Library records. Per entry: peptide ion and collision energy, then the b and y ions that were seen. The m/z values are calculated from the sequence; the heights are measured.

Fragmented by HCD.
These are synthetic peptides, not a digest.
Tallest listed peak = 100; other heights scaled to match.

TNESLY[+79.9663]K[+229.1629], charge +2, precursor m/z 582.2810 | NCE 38
216.098[54.0] (b2)
345.140[15.0] (b3)
376.276[65.0] (y1)
410.214[5.0] (y4^2+)
432.173[3.0] (b4)
619.305[100.0] (y2)
732.389[36.0] (y3)
819.422[56.0] (y4)
948.464[8.0] (y5)

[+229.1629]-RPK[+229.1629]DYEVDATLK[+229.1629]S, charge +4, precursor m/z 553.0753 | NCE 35
106.050[2.0] (y1)
193.639[1.0] (b1^2+)
319.208[49.0] (b4^3+)
373.562[1.0] (b5^3+)
416.576[17.0] (b6^3+)
449.599[6.0] (b7^3+)
463.308[66.0] (y2)
478.308[13.0] (b4^2+)
487.942[100.0] (b8^3+)
511.621[31.0] (b9^3+)
545.303[29.0] (b10^3+)
576.392[31.0] (y3)
582.998[6.0] (b11^3+)
624.361[8.0] (b6^2+)
673.895[4.0] (b7^2+)
677.440[13.0] (y4)
702.084[4.0] (b12^3+)
731.409[29.0] (b8^2+)
748.477[9.0] (y5)
766.927[17.0] (b9^2+)
817.451[12.0] (b10^2+)
863.504[3.0] (y6)
873.993[1.0] (b11^2+)
962.572[1.0] (y7)
1254.678[2.0] (y9)

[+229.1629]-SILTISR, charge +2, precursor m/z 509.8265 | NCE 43
175.119[100.0] (y1)
262.151[16.0] (y2)
317.202[49.0] (b1)
375.235[8.0] (y3)
430.286[67.0] (b2)
476.283[12.0] (y4)
543.370[69.0] (b3)
589.367[13.0] (y5)
644.418[66.0] (b4)
702.451[9.0] (y6)
757.502[6.0] (b5)

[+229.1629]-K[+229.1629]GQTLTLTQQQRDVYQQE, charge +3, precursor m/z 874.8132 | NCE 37
148.060[16.0] (y1)
276.119[14.0] (y2)
294.218[5.0] (b1^2+)
322.728[6.0] (b2^2+)
386.758[35.0] (b3^2+)
437.282[82.0] (b4^2+)
493.824[67.0] (b5^2+)
544.347[100.0] (b6^2+)
587.428[17.0] (b1)
600.889[46.0] (b7^2+)
644.450[4.0] (b2)
651.413[29.0] (b8^2+)
715.443[17.0] (b9^2+)
772.508[13.0] (b3)
779.472[11.0] (b10^2+)
843.501[8.0] (b11^2+)
873.556[11.0] (b4)
875.442[51.0] (y14^2+)
921.552[4.0] (b12^2+)
937.437[5.0] (y7)
979.065[44.0] (b13^2+)
986.640[9.0] (b5)
1028.599[18.0] (b14^2+)
1065.496[7.0] (y8)
1087.688[13.0] (b6)
1110.131[21.0] (b15^2+)
1174.160[12.0] (b16^2+)
1193.555[7.0] (y9)
1200.772[7.0] (b7)
1301.819[3.0] (b8)
1321.613[6.0] (y10)
1422.661[10.0] (y11)
1535.745[5.0] (y12)